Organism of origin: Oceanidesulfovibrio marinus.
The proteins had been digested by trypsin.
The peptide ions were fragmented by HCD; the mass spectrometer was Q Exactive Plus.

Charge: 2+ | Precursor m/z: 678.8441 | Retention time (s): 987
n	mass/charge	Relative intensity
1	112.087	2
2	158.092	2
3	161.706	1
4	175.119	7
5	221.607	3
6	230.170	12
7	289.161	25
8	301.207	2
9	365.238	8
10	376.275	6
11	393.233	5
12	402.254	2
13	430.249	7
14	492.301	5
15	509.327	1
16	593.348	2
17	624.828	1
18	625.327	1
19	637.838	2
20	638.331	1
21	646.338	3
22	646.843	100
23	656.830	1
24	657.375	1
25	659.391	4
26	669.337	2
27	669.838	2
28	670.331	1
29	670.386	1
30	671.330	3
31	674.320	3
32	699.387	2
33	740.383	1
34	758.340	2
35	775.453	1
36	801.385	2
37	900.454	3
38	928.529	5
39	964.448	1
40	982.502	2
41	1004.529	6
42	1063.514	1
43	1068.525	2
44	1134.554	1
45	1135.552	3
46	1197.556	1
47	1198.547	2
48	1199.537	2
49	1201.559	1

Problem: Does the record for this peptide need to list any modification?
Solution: Yes. Modification entry: a TMT 6/10/11-plex tag on the N-terminus and oxidation on M4.

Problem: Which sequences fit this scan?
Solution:
#1 (tmt)-YVTM(ox)VNDGGR (prob. 0.99)

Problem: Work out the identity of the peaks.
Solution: y1 175.12, y3 289.16, y9 964.45, b1 393.23, b2 492.30, b3 593.35, b4 740.38, b7 1068.53, y1-17 158.09, y8-64 801.39, y9-64 900.45, b5-64 775.45, b7-64 1004.53, a1 365.24, prec-64^2 646.84, prec-18^2 669.84, prec-17^2 670.33, imm R-17 112.09, cleaved tag 230.17
Another precursor seems to contribute: (tmt)-AEPATPADK(tmt), 2+, precursor 679.39. Ions: y1 376.28, b2 430.25, y4 659.39, b5 699.39, y7 928.53, b8 982.50